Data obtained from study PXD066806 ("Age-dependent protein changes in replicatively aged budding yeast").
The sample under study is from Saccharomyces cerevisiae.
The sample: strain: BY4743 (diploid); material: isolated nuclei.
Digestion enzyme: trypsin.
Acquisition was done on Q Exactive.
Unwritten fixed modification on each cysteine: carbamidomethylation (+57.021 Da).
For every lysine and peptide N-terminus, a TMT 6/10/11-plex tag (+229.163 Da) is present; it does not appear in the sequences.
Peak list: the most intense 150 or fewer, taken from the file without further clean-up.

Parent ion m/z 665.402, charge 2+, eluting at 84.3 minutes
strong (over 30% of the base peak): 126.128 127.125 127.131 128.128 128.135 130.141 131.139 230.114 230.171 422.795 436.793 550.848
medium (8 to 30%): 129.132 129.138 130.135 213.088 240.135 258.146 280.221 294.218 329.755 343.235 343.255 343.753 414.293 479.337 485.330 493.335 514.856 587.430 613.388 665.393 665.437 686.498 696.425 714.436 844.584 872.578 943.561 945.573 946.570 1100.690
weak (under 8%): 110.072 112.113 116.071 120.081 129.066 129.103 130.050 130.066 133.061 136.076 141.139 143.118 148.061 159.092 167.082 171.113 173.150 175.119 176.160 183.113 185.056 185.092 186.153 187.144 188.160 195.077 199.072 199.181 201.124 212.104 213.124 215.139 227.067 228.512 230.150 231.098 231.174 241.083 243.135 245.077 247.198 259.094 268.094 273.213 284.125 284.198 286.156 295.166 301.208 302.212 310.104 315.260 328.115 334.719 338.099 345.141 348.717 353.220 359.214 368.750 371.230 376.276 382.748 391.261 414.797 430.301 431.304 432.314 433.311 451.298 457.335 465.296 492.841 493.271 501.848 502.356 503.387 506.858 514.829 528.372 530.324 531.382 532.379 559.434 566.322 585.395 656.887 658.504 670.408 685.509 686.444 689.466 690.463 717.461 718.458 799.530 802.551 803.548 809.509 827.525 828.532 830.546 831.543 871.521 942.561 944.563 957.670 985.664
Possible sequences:
* KVWLDPN (confidence 99%)
Mods: only the fixed ones
Chemical formula: C57[13C]8H102N12[15N]2O15
Explained intensity: 51%
Protein: Large ribosomal subunit protein eL19A (RPL19A, P0CX82)
Position in protein: 21-27
Measured neutral mass: 1328.789 Da
Peptide ends: one end was not made by the enzyme
Stretches of unproven order: none
Matched peaks:
tag reporter 126.128
tag reporter 127.125
tag reporter 127.131
tag reporter 128.128
tag reporter 128.135
tag reporter 129.132
tag reporter 129.138
tag reporter 130.135
tag reporter 130.141
tag reporter 131.139
y1 133.061
imm W 159.092
y2-H2O 212.104
y2-NH3 213.088
y2 230.114
cleaved tag 230.171
cleaved tag isotope 231.174
y3-NH3 328.115
y3 345.141
b4^2 493.335
b5^2 550.848
a1 559.434
b1 587.430
precursor-NH3^2 656.887
a2 658.504
b2 686.498
a3 844.584
b3 872.578
a4 957.670
b4 985.664
b5 1100.690